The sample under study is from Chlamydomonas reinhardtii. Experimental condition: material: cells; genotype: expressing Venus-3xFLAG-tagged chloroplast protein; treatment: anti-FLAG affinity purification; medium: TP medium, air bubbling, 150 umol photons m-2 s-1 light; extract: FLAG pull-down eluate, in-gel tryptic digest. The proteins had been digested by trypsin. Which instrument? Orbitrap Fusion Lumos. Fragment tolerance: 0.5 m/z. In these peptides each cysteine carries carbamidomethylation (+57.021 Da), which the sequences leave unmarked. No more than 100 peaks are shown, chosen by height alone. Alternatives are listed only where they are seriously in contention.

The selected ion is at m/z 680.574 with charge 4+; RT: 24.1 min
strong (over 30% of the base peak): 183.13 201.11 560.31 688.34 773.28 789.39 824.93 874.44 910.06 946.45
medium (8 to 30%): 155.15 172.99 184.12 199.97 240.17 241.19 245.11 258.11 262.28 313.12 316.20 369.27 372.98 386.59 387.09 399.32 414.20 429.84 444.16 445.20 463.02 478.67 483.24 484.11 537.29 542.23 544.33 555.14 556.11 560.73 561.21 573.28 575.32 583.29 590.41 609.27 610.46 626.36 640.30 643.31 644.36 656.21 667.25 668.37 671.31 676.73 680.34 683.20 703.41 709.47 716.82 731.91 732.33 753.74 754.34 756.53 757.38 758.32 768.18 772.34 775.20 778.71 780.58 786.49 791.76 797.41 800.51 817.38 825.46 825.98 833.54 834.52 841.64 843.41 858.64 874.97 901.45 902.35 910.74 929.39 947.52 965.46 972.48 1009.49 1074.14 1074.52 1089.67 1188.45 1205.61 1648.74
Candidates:
1. [Acetyl]-SAEDEKAQAVADEKMQEEKPNTTK [near certain]
Formula: C111H183N31O46S; Calculated mass: 2718.2654 Da; Bond coverage: 14 of 23; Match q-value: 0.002; Protein match: DEK-C domain-containing protein (CHLRE_12g513150v5, A8JH97); Residues: 2-25; Taxon: Chlamydomonas reinhardtii; Measured neutral mass: 2718.267 Da; Residues the ladder does not order: S1-A2, E3-K6, E13-K14, P20-K24
Marked peaks: 560.31 [y_5], 688.34 [y_6], 817.38 [y_7], 946.45 [y_8], 1074.52 [y_9], 1205.61 [y_10], 731.91 [y_12++], 789.39 [y_13++], 1648.74 [y_14], 824.93 [y_14++], 874.44 [y_15++], 910.06 [y_16++], 1009.49 [y_18++], 201.11 [b_2], 773.28 [b_7], 972.48 [b_9], 542.23 [y_5-H2O], 671.31 [y_6-NH3], 183.13 [b_2-H2O], 172.99 [a_2], 445.20 [b_4 or y_4-H2O], 947.52 [y_8 iso1]